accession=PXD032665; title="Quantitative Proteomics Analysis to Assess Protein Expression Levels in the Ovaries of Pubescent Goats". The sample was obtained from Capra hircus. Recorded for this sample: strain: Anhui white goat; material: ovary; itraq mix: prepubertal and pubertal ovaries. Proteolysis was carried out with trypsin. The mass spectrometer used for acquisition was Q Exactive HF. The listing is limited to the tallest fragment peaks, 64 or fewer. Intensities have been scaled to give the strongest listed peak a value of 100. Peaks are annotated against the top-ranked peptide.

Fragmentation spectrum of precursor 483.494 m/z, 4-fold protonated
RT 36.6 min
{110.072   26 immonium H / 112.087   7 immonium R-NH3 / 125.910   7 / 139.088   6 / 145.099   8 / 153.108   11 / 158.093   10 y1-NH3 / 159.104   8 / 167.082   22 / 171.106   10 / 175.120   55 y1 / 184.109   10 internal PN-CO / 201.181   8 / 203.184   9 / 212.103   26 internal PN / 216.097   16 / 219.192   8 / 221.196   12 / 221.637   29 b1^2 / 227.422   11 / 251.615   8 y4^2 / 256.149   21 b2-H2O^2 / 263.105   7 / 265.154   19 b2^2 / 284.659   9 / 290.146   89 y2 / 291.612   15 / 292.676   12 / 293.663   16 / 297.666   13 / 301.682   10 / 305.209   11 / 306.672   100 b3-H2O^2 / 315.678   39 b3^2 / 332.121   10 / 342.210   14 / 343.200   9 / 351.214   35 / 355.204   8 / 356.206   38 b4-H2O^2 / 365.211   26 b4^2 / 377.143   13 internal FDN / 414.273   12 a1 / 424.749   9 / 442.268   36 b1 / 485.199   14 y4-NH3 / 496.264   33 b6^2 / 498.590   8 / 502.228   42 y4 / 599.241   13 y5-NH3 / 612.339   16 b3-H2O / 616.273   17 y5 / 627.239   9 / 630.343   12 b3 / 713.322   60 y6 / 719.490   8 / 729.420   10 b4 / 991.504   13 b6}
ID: [+304.2054]-HSTVFDNLPNPDDR (99%)
Mods: an iTRAQ 8-plex tag on the N-terminus
Formula: C76[13C]7H127N24[15N]O28
Explained intensity: 70%
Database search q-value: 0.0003
Stretches of unproven order: F5-D6, N7-L8, P11-D12